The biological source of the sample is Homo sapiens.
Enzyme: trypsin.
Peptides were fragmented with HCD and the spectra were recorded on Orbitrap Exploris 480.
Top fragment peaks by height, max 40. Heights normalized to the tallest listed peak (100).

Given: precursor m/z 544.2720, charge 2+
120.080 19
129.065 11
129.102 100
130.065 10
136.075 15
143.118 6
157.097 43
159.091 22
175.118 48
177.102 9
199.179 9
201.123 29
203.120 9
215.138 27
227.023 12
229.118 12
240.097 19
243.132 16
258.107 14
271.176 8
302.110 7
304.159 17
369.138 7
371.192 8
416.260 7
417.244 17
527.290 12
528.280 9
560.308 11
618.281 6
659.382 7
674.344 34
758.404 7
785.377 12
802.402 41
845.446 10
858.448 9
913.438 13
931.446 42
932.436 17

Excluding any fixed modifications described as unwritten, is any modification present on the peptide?
Yes. Modification(s): carbamylation on the N-terminus.

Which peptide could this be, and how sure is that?
(carb)-LEQEQLER [fairly high]

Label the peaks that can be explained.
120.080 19 n/a
129.065 11 n/a
129.102 100 a1
130.065 10 n/a
136.075 15 n/a
143.118 6 n/a
157.097 43 b1
159.091 22 n/a
175.118 48 y1
177.102 9 n/a
199.179 9 n/a
201.123 29 n/a
203.120 9 n/a
215.138 27 internal LE-CO
227.023 12 n/a
229.118 12 n/a
240.097 19 internal EQ-H2O
243.132 16 internal LE
258.107 14 internal EQ
271.176 8 n/a
302.110 7 n/a
304.159 17 y2
369.138 7 n/a
371.192 8 internal EQL
416.260 7 n/a
417.244 17 y3
527.290 12 y4-H2O
528.280 9 y4-NH3
560.308 11 n/a
618.281 6 n/a
659.382 7 n/a
674.344 34 y5
758.404 7 n/a
785.377 12 y6-NH3
802.402 41 y6
845.446 10 n/a
858.448 9 n/a
913.438 13 n/a
931.446 42 y7
932.436 17 n/a